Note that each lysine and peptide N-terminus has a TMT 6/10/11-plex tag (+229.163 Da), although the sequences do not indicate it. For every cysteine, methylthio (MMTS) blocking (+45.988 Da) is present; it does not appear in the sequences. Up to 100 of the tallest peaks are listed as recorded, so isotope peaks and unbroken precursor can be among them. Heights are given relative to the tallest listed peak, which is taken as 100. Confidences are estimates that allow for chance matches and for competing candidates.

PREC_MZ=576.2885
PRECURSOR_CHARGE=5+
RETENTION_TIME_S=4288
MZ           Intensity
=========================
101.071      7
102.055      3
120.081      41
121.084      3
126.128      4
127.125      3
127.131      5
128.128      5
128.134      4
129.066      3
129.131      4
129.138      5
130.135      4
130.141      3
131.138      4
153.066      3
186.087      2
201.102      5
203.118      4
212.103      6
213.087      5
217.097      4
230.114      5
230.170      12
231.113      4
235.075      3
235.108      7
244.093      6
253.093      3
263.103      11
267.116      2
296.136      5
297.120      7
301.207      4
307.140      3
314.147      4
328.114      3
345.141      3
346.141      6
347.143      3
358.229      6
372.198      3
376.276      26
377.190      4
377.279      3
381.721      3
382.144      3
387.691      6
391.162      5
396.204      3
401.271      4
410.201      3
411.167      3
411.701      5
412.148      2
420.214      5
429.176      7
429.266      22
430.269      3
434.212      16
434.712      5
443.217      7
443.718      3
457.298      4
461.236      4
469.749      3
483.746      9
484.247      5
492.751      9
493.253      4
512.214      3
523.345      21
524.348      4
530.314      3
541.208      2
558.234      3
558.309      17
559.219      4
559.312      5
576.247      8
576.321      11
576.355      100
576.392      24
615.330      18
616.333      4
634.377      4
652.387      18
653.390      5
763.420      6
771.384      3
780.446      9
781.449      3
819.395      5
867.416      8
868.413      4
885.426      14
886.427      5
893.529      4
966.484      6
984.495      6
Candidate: AGAEGS[Dehydrated]SNVFSM[Oxidation]FDQTQIQEFK
ID confidence: about even, 45%
Runners-up: AGAEGSS[Dehydrated]NVFSM[Oxidation]FDQTQIQEFK (about even, 45%)
Taxon: Mus musculus; Measured neutral mass: 2876.406 Da
Annotation for the leading candidate:
101.071 imm Q
102.055 imm E
120.081 imm F
121.084 imm F+i
126.128 tag reporter
127.125 tag reporter
127.131 tag reporter
128.128 tag reporter
128.134 tag reporter
129.066 internal-GA
129.131 tag reporter
129.138 tag reporter
130.135 tag reporter
130.141 tag reporter
131.138 tag reporter
212.103 internal-QT-18
217.097 internal-FS-18
230.114 internal-QT
230.170 cleaved tag
235.075 internal-SM[Oxidation]
235.108 internal-FS
244.093 internal-DQ
263.103 internal-FD
301.207 b1
345.141 internal-DQT
358.229 b2
376.276 y1
377.279 y1+i
381.721 y4-18(2+)
382.144 internal-FSM[Oxidation]
391.162 internal-FDQ
401.271 a3
429.266 b3
430.269 b3+i
523.345 y2
524.348 y2+i
530.314 a4
558.309 b4
559.312 b4+i
615.330 b5
616.333 b5+i
634.377 y3-18
652.387 y3
653.390 y3+i
763.420 y4-17
771.384 b7
780.446 y4
781.449 y4+i
867.416 b8-18
868.413 b8-18+i
885.426 b8
886.427 b8+i
893.529 y5
966.484 b9-18
984.495 b9

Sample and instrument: Source organism: Mus musculus. Sample details: strain: C57BL/6J; material: quadriceps muscle; extract: TiO2 phosphopeptide enrichment (acetyl-lysine flow-through); sex: male; mixed groups: young, aged, aged + Corylin, pooled reference. Proteolysis: trypsin. Measured on Orbitrap Fusion Lumos.